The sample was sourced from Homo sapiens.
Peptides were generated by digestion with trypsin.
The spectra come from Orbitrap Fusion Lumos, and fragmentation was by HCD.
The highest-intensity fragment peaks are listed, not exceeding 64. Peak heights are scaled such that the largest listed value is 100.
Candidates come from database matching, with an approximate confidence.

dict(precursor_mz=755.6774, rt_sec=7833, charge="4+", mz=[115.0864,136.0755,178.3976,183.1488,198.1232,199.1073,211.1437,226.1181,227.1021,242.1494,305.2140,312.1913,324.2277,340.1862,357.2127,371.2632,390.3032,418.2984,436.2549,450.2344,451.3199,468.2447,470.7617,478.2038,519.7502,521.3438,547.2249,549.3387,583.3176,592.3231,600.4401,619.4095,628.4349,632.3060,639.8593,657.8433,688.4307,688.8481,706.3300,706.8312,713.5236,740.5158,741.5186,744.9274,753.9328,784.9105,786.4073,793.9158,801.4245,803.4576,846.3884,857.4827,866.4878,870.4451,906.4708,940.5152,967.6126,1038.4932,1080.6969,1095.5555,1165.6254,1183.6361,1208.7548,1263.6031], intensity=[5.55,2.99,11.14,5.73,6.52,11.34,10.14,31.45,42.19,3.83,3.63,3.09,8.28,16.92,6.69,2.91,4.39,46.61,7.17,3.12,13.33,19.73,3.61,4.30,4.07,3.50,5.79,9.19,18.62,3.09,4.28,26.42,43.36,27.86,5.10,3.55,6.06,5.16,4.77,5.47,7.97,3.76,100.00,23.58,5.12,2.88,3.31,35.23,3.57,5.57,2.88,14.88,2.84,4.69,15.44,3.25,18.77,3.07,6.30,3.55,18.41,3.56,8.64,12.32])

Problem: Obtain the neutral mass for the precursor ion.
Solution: Neutral mass = 4 × (m/z − 1.00728) = 3018.680 Da.

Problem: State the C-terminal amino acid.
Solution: The residue is lysine (K).

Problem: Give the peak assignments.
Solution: y1 = 451.32; y3 = 619.41; y4 = 786.41; y6 = 1038.49; y6^2 = 519.75; y8 = 1263.60; y8^2 = 632.31; y9^2 = 688.85; y11^2 = 793.92; y13^2 = 906.47; b1 = 418.30; b3 = 628.43; b4 = 741.52; b6 = 967.61; b7 = 1080.70; b8 = 1208.75; y4-98 = 688.43; y5-98 = 803.46; y6-98 = 940.52; y6-98^2 = 470.76; y8-98 = 1165.63; y8-98^2 = 583.32; y9-98^2 = 639.86; y11-98^2 = 744.93; y11-18^2 = 784.91; y13-98^2 = 857.48; a1 = 390.30; a3 = 600.44; a4 = 713.52; int. PL-28 = 183.15; int. QP-28 = 198.12; int. PE-28 = 199.11; int. PL = 211.14; int. QP = 226.12; int. PE = 227.10; int. LQ = 242.15; int. PLL = 324.23; int. LPE = 340.19; int. PQPL = 436.25; int. PELQ = 468.24; int. PQHD = 478.20; int. PQPLL = 549.34; whole tag = 305.21

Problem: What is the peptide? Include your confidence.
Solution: [TMTpro]-LPLLPELQPQPLLPQHDS[Phospho]PAK[TMTpro]
Assignment confidence: 0.99
Lower-ranked matches: none

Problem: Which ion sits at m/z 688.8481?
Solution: Peak at m/z 688.8481, assigned y9^2: the last 9 residues (LPQHDSPAK), charge 2+.

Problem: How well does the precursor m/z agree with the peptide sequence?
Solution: Compared with the calculated m/z (755.6774), the error amounts to 0.0 ppm.

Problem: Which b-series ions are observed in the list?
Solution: b1, b3, b4, b6, b7 and b8.

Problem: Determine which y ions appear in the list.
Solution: y1, y3, y4, y6, y8, y9, y11 and y13.